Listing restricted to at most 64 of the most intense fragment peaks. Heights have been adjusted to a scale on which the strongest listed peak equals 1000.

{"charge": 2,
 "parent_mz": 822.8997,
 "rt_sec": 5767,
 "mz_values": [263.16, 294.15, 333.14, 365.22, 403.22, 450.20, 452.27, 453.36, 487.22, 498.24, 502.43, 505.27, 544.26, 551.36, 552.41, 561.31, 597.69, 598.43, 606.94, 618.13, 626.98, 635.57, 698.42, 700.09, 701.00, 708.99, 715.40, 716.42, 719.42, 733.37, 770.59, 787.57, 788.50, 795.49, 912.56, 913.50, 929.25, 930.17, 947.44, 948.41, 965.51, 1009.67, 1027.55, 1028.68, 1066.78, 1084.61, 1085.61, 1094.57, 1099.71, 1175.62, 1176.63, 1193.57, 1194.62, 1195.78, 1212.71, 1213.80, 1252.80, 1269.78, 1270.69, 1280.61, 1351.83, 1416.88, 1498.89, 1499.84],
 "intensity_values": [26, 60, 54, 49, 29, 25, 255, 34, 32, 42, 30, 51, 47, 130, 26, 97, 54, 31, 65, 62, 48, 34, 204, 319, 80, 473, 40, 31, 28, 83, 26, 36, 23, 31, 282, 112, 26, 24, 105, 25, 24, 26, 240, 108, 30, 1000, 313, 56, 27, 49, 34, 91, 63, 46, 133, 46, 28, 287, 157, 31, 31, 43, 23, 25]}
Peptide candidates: {"LDFGQGDVDFVSAFK": "99%"}
Mods: none
Bonds covered: 11 of 14
From protein: L-ribulose-5-phosphate 3-epimerase (sgaU, Q600L5)
Protein's organism: Mesomycoplasma hyopneumoniae
Observed mass: 1643.785 Da
Specificity: one end was not made by the enzyme
Peak identities: y_2 (294.15), y_3 (365.22), y_4 (452.27), y_4 iso1 (453.36), b_5-NH3 (544.26), y_5 (551.36), y_5 iso1 (552.41), b_5 (561.31), y_11^2 (606.94), y_6 (698.42), y_13-H2O^2 (700.09), y_13^2 (708.99), b_7-H2O (715.40), b_7 (733.37), y_7-H2O (795.49), y_8 (912.56), y_8 iso1 (913.50), b_9 (947.44), b_9 iso1 (948.41), y_9-H2O (1009.67), y_9 (1027.55), y_9 iso1 (1028.68), y_10 (1084.61), y_10 iso1 (1085.61), b_10 (1094.57), b_11-H2O (1175.62), b_11 (1193.57), y_11 (1212.71), y_11 iso1 (1213.80), y_12 (1269.78), y_12 iso1 (1270.69), b_12 (1280.61)

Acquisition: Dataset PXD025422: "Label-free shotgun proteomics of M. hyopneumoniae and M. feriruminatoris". The study covers Mesomycoplasma hyopneumoniae 232 and Mycoplasma feriruminatoris. The sample: strain: 232; material: cells; medium: Hayflick medium without glucose with 0.5% sodium pyruvate; time: 48 h growth. The proteins had been digested by trypsin. The instrument in this experiment was LTQ Orbitrap Velos; ions were fragmented by CID. Fragment masses are of low resolution, good to about 0.5 m/z.